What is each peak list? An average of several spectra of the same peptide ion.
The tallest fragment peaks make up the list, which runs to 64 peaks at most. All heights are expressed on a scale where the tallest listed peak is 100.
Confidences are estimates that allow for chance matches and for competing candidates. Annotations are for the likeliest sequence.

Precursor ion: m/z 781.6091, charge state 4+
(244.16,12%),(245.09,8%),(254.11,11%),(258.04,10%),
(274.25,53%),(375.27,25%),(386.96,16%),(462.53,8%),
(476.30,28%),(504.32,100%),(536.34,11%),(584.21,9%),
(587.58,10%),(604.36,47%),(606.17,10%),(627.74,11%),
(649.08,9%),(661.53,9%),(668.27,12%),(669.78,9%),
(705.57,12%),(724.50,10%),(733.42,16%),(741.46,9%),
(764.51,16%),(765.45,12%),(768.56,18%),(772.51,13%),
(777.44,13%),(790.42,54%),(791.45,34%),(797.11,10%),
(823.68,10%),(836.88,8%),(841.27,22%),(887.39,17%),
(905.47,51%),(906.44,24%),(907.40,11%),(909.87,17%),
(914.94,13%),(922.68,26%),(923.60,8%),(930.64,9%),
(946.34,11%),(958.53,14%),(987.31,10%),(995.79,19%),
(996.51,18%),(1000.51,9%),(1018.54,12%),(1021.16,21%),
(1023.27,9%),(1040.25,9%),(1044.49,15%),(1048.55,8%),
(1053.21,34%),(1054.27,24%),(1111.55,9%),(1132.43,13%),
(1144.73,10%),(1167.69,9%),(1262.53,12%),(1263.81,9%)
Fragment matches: y_2+ 274.25, y_4+ 476.30, y_5+ 604.36, y_6+ 733.42, y_7+ 790.42, y_8+ 905.47, y_9+ 1018.54, y_10+ 1132.43, y_17++ 1021.16, b_7++ 386.96, b_17++ 996.51, b_18++ 1053.21, y_8-H2O+ 887.39, y_9-H2O+ 1000.51, b_18-H2O++ 1044.49, a_3+ 244.16, b_7+ or y_7-H2O+ 772.51, b_20++ or y_20-H2O++ 1167.69, precursor-H2O++++ 777.44, y_7+ M+1 791.45, y_8+ M+1 906.44
Putative peptide: ATVDKPC(+57.02)PVN(+0.98)M(+15.99)TNHVYFNLDGEQSDVR (confidence 55%); alternatively ATVDKPC(+57.02)PVNM(+15.99)TN(+0.98)HVYFNLDGEQSDVR (confidence 40%); alternatively ATVDKPC(+57.02)PVNM(+15.99)TNHVYFN(+0.98)LDGEQSDVR (confidence 5%)
The site of the modification is ambiguous.
Taxon: Escherichia coli

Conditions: Species of origin: Escherichia coli. Fragmentation: HCD. Low-resolution MS/MS; allow 0.5 m/z on fragment masses.